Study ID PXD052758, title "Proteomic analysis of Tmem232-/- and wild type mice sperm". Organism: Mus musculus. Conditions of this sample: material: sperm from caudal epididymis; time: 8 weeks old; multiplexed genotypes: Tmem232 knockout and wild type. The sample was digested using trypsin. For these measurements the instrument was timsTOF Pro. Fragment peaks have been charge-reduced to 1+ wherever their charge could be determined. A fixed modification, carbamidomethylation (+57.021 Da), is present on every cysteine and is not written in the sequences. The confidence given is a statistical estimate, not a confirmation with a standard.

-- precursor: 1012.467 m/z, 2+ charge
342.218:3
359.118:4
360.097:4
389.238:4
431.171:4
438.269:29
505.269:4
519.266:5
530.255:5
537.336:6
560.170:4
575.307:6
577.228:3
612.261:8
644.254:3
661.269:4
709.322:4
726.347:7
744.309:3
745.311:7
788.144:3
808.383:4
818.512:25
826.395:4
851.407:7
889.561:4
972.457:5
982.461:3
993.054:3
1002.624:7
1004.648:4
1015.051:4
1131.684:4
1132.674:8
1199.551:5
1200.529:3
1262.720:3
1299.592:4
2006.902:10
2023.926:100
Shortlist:
- (-17.03)-QKDEQLTSEMFEADLEK (90%)
Molecular formula: C86H134N20O34S; Share of listed intensity explained: 43%; Bonds covered: 7 of 16; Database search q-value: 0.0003; Protein: G kinase-anchoring protein 1 (Gkap1, Q9JMB0); Protein's organism: Mus musculus
Annotation: precursor+ (2023.93) | b5+ (612.26) | y7+ (851.41) | y5+ (575.31) | y3+ (389.24) | y11+ (1299.59) | b7-H2O+ (808.38) | b7+ (826.40) | y8+ (982.46)